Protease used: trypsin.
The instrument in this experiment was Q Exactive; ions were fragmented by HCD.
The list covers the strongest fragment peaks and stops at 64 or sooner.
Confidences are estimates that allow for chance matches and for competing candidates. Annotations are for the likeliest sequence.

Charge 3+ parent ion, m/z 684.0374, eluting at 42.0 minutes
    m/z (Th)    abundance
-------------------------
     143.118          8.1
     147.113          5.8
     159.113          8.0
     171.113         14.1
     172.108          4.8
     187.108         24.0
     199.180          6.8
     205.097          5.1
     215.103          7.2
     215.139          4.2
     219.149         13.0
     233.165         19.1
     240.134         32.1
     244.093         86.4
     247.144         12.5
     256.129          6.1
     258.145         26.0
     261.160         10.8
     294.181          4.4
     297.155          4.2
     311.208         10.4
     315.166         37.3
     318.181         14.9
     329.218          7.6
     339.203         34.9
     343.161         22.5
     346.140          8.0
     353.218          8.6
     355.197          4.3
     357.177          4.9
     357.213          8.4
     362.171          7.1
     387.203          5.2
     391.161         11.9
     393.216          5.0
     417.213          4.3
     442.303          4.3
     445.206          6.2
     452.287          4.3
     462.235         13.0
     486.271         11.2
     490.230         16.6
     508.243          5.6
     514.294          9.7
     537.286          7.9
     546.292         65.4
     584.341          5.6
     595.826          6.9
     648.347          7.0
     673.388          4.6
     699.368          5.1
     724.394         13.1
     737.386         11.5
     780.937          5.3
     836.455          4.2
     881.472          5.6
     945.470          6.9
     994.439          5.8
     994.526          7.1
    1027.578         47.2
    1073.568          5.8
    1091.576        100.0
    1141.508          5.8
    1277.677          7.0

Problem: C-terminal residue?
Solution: K, lysine.

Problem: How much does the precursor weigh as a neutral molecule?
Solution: It is 2049.090 Da, since (m/z − 1.00728) × 3 gives that value.

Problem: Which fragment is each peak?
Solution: {"internal IG-CO": 143.118, "y1": 147.113, "internal SV-CO": 159.113, "internal IG": 171.113, "internal SV": 187.108, "internal DV": 215.103, "internal VF-CO": 219.149, "internal FI-CO": 233.165, "internal GLS-H2O": 240.134, "b3": 244.093, "internal VF": 247.144, "internal PGT": 256.129, "internal GLS": 258.145, "internal FI": 261.160, "a4": 315.166, "internal FIG": 318.181, "y3-CH4SO": 329.218, "b4": 343.161, "internal VPGT": 355.197, "internal GLSV": 357.213, "internal DVF": 362.171, "y3": 393.216, "a5": 462.235, "b5": 490.230, "y4": 508.243, "y10-CH4SO^2": 514.294, "y10-H2O^2": 537.286, "y10^2": 546.292, "internal PGTVTK": 584.341, "y11^2": 595.826, "y6-CH4SO": 673.388, "y14^2": 724.394, "y6": 737.386, "y15^2": 780.937, "y7": 836.455, "y9": 994.526, "y10-CH4SO": 1027.578, "y10-H2O": 1073.568, "y10": 1091.576, "y12": 1277.677}

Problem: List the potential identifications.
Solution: GADVFIGLSVPGTVTKDM(ox)VK
Assignment confidence: 99%

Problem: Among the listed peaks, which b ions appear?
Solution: b3, b4 and b5.